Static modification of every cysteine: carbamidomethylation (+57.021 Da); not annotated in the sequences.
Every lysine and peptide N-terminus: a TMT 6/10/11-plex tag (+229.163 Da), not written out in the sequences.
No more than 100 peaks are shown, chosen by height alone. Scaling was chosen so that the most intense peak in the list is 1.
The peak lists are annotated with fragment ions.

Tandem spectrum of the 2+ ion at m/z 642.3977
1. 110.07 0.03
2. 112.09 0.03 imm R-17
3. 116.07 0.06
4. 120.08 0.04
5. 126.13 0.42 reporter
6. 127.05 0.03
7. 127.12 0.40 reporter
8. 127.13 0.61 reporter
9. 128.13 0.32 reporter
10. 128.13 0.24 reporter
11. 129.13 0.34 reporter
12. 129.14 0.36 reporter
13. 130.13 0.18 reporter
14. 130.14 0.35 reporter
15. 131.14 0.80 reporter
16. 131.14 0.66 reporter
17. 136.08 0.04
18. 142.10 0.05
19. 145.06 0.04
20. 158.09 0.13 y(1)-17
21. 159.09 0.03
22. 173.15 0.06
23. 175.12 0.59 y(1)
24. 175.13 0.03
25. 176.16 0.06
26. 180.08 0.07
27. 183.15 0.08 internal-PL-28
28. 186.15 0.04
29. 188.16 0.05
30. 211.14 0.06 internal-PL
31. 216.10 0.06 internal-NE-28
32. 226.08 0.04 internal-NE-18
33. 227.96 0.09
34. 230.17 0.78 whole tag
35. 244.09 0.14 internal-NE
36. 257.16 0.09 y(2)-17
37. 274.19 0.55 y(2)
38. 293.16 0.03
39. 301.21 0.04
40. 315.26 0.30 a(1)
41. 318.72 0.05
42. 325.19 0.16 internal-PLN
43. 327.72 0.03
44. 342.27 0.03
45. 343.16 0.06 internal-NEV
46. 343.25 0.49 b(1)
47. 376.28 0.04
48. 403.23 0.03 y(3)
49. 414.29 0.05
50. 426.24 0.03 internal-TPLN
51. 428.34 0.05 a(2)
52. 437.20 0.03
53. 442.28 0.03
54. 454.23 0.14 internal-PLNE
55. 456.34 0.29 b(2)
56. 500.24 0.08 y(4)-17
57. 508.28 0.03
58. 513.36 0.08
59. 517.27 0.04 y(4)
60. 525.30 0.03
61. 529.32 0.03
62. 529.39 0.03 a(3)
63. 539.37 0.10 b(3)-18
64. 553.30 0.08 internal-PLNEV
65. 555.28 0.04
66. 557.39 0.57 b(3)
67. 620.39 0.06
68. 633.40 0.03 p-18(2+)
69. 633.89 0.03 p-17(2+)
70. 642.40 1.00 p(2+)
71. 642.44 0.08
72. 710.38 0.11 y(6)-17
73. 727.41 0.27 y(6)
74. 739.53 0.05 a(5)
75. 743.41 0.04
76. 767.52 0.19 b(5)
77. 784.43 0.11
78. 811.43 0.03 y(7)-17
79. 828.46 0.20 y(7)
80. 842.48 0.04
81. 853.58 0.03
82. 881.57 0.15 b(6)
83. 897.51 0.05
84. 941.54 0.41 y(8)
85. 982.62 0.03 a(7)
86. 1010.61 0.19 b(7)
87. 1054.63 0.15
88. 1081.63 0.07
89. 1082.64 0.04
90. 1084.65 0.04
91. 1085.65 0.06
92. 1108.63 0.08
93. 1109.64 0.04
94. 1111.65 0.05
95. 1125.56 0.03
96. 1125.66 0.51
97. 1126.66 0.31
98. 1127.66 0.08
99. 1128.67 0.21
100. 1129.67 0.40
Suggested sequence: IITPLNEVR
Match probability: 0.99
Modifications: only the fixed ones
Molecular formula: C55[13C]4H103N14[15N]O16
Monoisotopic mass: 1282.7812 Da
Intensity explained: 77%
Backbone bonds with an ion: 7 of 8
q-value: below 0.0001
Protein's organism: Drosophila melanogaster
Neutral mass: 1282.781 Da
Order not fixed by the main ion series: P4-L5

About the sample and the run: The sample comes from Drosophila melanogaster. Conditions of this sample: material: embryos; time: 18-24 h after egg laying; extract: anti-HA immunoprecipitation; mixed conditions: BRWD3-HA IP and Oregon-R control IP, 3 replicates each. The digest was prepared with trypsin. Run on Orbitrap Fusion, fragmented with HCD.